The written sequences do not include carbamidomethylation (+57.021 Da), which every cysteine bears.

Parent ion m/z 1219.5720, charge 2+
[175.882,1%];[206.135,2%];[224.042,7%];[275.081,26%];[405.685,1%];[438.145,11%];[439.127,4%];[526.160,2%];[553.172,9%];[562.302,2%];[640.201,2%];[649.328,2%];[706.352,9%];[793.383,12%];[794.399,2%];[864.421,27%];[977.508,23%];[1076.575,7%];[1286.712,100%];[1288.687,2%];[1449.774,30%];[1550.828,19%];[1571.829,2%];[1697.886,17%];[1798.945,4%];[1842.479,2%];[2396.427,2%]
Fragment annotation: 562.302 -> y5, 649.328 -> y6 +S, 706.352 -> y7 +G, 793.383 -> y8 +S, 864.421 -> y9 +A, 977.508 -> y10 +I, 1076.575 -> y11 +V, 1286.712 -> y13 +PL, 1449.774 -> y14 +Y, 1550.828 -> y15 +T, 1697.886 -> y16 +F, 1798.945 -> y17 +T, 275.081 -> b2 +NC, 438.145 -> b3 +Y, 553.172 -> b4 +D, 640.201 -> b5 +S, 439.127 -> internal CYD, 526.160 -> internal CYDS
Top hit: NCYDSTFTYPLVIASGSGCVVK 99%
Chemical formula: C107H164N26O35S2
Calculated mass: 2437.1294 Da
Share of listed intensity explained: 94%
Protein: Acetylornithine aminotransferase (argD2, A0A060HFM6)
Position in protein: 25-46
Protein's organism: Nitrososphaera viennensis
Observed mass: 2437.129 Da
Order taken from the database: N1-C2, P10-L11, G18-K22

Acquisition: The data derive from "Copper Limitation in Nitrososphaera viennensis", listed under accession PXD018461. The biological source of the sample is Nitrososphaera viennensis EN76. Recorded for this sample: strain: EN76; material: cells; treatment: copper limitation (TETA chelator); time: 13 days; extract: TRIzol protein extract. Enzymatic digestion was performed using trypsin. Tandem mass spectra were obtained on Q Exactive Plus. These are deconvoluted peaks, so an ion of higher charge, the precursor included, can appear at its 1+ m/z.